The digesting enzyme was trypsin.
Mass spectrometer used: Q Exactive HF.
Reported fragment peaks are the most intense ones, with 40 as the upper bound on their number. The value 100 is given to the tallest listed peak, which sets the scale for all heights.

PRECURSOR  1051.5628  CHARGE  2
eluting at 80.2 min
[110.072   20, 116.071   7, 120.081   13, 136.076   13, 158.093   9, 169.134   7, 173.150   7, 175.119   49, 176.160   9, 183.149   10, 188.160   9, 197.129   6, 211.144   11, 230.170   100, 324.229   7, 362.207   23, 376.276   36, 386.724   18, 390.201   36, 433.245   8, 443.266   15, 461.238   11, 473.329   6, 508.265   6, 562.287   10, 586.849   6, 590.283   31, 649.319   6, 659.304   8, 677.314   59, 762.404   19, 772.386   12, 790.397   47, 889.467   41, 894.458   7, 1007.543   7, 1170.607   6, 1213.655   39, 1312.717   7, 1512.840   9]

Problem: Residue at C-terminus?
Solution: R = arginine.

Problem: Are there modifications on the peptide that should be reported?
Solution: Yes, it bears a TMT 6/10/11-plex tag on the N-terminus and carbamidomethylation on C1.

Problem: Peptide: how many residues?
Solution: The peptide is 17 residues long.

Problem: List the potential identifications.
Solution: [TMT6plex]-C[Carbamidomethyl]AESLVPLLSNVNVSDR
How sure: 99%
Other contenders: nothing close

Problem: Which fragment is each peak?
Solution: [(230.170, "tag ion"), (677.314, "b4"), (175.119, "y1"), (790.397, "b5"), (889.467, "b6"), (1213.655, "y11"), (390.201, "b1"), (590.283, "b3"), (362.207, "a1"), (762.404, "a5"), (772.386, "b5-H2O"), (461.238, "b2"), (211.144, "PL internal"), (562.287, "a3"), (183.149, "PL-CO internal"), (1512.840, "b12"), (158.093, "y1-NH3"), (433.245, "a2"), (659.304, "b4-H2O"), (1312.717, "y12"), (169.134, "VP-CO internal"), (324.229, "PLL internal"), (197.129, "VP internal"), (649.319, "a4")]